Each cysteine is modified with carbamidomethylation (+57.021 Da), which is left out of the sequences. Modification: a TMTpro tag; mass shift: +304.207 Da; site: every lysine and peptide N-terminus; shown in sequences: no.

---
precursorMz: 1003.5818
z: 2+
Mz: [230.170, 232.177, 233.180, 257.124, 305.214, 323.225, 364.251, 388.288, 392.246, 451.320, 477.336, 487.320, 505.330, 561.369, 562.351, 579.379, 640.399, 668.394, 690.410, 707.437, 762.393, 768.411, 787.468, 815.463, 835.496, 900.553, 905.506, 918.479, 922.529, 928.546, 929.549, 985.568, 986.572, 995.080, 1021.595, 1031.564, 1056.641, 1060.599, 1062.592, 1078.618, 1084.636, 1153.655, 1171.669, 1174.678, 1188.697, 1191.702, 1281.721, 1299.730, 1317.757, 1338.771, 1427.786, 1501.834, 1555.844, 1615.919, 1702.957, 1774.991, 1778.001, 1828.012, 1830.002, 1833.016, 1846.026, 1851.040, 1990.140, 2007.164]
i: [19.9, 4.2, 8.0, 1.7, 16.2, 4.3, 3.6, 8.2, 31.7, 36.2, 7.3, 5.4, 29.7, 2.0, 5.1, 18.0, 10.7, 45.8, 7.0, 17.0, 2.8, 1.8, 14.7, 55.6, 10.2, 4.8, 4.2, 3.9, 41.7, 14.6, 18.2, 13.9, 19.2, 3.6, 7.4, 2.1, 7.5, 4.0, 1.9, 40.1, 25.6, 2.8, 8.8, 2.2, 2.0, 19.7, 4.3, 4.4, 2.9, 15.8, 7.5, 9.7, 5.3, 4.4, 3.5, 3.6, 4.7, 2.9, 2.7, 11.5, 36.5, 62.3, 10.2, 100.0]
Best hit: SLYFLGVSQQQK
Assignment confidence: 99%
Competing matches: n/a
Modified residues: only the fixed ones | Elemental formula: C80[13C]14H150N18[15N]4O25 | Precursor error: -0.2 ppm | Backbone bonds with an ion: 11 of 11 | Protein: FAST kinase domain-containing protein 4 (TBRG4, A0A9F2R0V3) | Order not fixed by the main ion series: none
Matched peaks: 257.124 internal QQ, 305.214 intact tag, 364.251 a1, 392.246 b1, 451.320 y1, 477.336 a2, 487.320 b2-H2O, 505.330 b2, 561.369 y2-H2O, 562.351 y2-NH3, 579.379 y2, 640.399 a3, 668.394 b3, 690.410 y3-NH3, 707.437 y3, 787.468 a4, 815.463 b4, 835.496 y4, 900.553 a5, 905.506 y5-NH3, 922.529 y5, 928.546 b5, 985.568 b6, 1021.595 y6, 1056.641 a7, 1060.599 y7-H2O, 1078.618 y7, 1084.636 b7, 1153.655 b8-H2O, 1171.669 b8, 1174.678 y8-NH3, 1191.702 y8, 1281.721 b9-H2O, 1299.730 b9, 1338.771 y9, 1427.786 b10, 1501.834 y10, 1555.844 b11

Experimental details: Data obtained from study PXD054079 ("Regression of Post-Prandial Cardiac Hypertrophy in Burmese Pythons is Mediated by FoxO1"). The biological material was derived from Python bivittatus. Sample details: material: heart ventricle tissue; mixed: pooled feeding timepoints (TMT multiplex). The proteins were cleaved with trypsin. Spectrometer: Q Exactive HF-X. Processing: isotope clusters collapsed and converted to charge 1; other peaks left as measured.